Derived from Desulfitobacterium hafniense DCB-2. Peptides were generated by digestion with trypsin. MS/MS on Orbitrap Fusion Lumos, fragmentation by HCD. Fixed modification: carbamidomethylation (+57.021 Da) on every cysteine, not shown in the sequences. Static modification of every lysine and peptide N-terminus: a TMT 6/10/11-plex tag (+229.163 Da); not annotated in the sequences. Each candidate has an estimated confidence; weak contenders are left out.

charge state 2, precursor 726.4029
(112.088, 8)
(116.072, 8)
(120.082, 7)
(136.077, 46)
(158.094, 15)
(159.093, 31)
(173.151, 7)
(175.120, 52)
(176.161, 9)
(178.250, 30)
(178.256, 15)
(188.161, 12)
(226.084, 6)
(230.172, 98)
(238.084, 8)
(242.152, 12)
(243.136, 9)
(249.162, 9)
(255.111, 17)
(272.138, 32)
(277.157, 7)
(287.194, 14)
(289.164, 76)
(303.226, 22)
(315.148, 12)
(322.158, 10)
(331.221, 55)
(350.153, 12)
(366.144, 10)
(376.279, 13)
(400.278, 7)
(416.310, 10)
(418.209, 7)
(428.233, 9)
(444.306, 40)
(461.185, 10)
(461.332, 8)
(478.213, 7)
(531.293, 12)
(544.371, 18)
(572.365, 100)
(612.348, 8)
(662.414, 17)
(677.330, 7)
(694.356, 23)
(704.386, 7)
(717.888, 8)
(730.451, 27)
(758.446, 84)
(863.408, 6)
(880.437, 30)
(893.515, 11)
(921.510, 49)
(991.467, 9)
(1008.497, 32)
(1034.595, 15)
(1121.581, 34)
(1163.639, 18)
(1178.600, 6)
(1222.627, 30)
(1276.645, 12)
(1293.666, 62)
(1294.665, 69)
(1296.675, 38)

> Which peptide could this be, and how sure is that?
TIQWYLENR
How sure: 0.99

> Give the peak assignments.
- 112.088: immonium R-17
- 136.077: immonium Y
- 158.094: y1-17
- 159.093: immonium W
- 175.120: y1
- 230.172: cleaved tag
- 242.152: internal IQ
- 243.136: internal LE
- 249.162: internal YL-28
- 272.138: y2-17
- 277.157: internal YL
- 289.164: y2
- 303.226: a1
- 315.148: internal QW
- 322.158: internal WY-28
- 331.221: b1
- 350.153: internal WY
- 416.310: a2
- 418.209: y3
- 428.233: internal IQW
- 444.306: b2
- 478.213: internal QWY
- 531.293: y4
- 544.371: a3
- 572.365: b3
- 677.330: y5-17
- 694.356: y5
- 717.888: p-17^2
- 730.451: a4
- 758.446: b4
- 863.408: y6-17
- 880.437: y6
- 893.515: a5
- 921.510: b5
- 991.467: y7-17
- 1008.497: y7
- 1034.595: b6
- 1121.581: y8
- 1163.639: b7